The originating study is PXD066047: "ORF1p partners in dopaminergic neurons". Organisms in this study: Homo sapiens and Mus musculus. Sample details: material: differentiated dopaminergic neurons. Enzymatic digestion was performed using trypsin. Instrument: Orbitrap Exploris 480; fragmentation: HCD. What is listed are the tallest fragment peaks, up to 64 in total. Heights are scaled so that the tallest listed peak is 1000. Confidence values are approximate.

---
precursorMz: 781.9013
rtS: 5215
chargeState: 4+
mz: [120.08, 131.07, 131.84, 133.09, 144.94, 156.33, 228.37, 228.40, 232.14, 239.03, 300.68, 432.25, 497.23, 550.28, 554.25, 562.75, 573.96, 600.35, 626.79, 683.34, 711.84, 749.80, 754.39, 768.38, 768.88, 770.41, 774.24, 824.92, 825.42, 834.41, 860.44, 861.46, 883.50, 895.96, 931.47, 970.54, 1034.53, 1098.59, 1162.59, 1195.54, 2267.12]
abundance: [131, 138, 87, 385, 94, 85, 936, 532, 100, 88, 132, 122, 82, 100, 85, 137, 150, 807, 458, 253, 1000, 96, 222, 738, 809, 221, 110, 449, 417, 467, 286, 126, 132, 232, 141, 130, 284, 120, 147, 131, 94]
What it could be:
- DSQGHGRDLSAAGIGLLAAATQSLSM[Oxidation]PASLGR, 0.99
Modified residues: oxidation on M26; Molecular formula: C129H218N42O46S; Calculated mass: 3123.5731 Da; Precursor error: +1.0 ppm; Matched intensity: 68%; Cleavages seen: 16 of 31; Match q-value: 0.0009; Order not fixed by the main ion series: D1-A11, S23-L24, S25-M26, P27-A28, S29-L30, G31-R32
Matched peaks: 232.14 y2 | 300.68 y6^2+ | 432.25 y4 | 550.28 b17^3+ | 554.25 b11-17^2+ | 562.75 b11^2+ | 573.96 b18^3+ | 600.35 y6 | 626.79 b13^2+ | 683.34 b14^2+ | 711.84 b15^2+ | 768.38 b16^2+ | 768.88 b16^2+ isotope | 770.41 y8-64 | 824.92 b17^2+ | 834.41 y8 | 860.44 b18^2+ | 883.50 y9-64 | 895.96 b19^2+ | 931.47 b20^2+ | 970.54 y10-64 | 1034.53 y10 | 1098.59 y11-64 | 1162.59 y11 | 1195.54 b12